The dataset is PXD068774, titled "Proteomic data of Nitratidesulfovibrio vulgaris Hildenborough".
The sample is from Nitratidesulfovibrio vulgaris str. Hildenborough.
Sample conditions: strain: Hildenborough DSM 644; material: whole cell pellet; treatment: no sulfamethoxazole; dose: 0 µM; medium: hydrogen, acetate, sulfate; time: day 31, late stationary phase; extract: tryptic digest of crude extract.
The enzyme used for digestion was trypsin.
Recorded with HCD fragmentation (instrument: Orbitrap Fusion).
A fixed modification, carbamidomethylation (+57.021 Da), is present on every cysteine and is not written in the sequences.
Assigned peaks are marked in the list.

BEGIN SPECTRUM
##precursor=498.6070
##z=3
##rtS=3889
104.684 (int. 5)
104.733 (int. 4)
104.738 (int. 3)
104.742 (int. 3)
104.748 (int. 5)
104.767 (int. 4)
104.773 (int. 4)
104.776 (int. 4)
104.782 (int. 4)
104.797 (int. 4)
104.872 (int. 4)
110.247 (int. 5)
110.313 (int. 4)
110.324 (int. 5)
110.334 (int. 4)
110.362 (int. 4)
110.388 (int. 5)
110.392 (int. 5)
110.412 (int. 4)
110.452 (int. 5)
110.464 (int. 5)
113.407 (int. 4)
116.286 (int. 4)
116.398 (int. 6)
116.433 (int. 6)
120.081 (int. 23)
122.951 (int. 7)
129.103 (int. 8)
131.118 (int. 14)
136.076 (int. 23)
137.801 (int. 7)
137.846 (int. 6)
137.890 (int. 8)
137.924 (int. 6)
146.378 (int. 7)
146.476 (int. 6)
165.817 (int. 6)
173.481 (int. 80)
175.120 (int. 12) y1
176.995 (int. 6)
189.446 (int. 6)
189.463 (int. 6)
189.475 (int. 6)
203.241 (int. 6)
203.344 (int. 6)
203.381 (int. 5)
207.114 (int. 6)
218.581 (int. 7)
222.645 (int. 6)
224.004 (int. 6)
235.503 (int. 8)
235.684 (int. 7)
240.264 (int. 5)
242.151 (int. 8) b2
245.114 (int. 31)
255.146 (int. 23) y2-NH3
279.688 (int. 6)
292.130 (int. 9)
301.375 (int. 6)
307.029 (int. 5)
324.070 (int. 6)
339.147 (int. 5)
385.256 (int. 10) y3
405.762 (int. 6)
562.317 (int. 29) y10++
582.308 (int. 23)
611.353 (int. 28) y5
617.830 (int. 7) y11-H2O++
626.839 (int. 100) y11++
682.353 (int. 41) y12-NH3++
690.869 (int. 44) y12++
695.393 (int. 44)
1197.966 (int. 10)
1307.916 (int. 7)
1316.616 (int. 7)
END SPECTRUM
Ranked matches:
1. LQEGGREIPELPR [very high]
Modified residues: none
Chemical formula: C64H108N20O21
Mass error: -0.4 ppm
Backbone bonds with an ion: 6 of 12
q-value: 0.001
Measured neutral mass: 1492.799 Da